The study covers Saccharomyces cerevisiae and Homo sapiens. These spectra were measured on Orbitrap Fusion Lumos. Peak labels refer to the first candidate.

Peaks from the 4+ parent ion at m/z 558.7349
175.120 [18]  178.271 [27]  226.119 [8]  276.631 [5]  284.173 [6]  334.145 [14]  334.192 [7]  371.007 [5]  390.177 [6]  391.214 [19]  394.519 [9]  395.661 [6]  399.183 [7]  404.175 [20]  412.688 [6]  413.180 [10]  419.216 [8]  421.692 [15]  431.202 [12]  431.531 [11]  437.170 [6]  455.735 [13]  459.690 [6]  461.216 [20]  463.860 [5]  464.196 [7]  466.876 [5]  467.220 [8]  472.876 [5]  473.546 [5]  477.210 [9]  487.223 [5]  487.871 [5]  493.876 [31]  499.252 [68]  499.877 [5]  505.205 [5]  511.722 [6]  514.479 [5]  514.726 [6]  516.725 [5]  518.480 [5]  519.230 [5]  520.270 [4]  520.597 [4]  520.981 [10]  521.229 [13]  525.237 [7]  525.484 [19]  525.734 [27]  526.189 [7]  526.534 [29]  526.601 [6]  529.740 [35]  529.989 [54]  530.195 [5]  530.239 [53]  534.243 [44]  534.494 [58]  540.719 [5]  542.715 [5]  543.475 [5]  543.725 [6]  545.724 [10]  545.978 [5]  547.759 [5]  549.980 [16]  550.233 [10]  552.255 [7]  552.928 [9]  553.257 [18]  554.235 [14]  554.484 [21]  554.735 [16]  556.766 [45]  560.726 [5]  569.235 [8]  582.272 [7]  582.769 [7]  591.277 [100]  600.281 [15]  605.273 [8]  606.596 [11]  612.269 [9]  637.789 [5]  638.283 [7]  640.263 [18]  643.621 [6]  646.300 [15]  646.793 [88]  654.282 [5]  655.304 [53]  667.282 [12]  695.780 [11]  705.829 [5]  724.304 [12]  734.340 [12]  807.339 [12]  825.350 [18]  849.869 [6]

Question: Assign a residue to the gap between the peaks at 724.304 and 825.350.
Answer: Gap 101.046: threonine (T), residue mass 101.048.

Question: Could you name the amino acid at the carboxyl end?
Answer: Arginine [R].

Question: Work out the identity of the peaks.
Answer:
  175.120 y1 +R
  334.192 y6 2+
  391.214 y7 2+ +N
  455.735 y8 2+ +E
  499.252 y9 2+ +S
  556.766 y10 2+ +D
  640.263 y11 2+ +S[Phospho]
  552.255 b5
  276.631 b5 2+
  667.282 b6 +D
  334.145 b6 2+
  724.304 b7 +G
  825.350 b8 +T
  413.180 b8 2+
  477.210 b9 2+ +Q
  547.759 y10-H2O 2+
  591.277 y11-H3PO4 2+
  655.304 y12-H3PO4 2+
  695.780 y12-NH3 2+
  705.829 y13-H3PO4 2+
  734.340 y14-H3PO4 2+
  419.216 b4-H2O
  807.339 b8-H2O
  404.175 b8-H2O 2+
  511.722 b10-H3PO4 2+
  569.235 b11-H3PO4 2+
  534.243 precursor-H3PO4 4+
  554.235 precursor-H2O 4+
  554.484 precursor-NH3 4+
  534.494 precursor-H3PO4 4+ isotope
  554.735 precursor-NH3 4+ isotope

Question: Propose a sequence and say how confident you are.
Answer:
#1 GNKHDDGTQS[Phospho]DSENAGAHRR: 95%

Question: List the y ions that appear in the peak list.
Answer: y1, y6, y7, y8, y9, y10 and y11.

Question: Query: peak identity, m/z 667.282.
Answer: Ion b6 is the peak at m/z 667.282: the first 6 residues (GNKHDD), charge 1+.

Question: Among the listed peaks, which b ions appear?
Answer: b5, b6, b7, b8 and b9.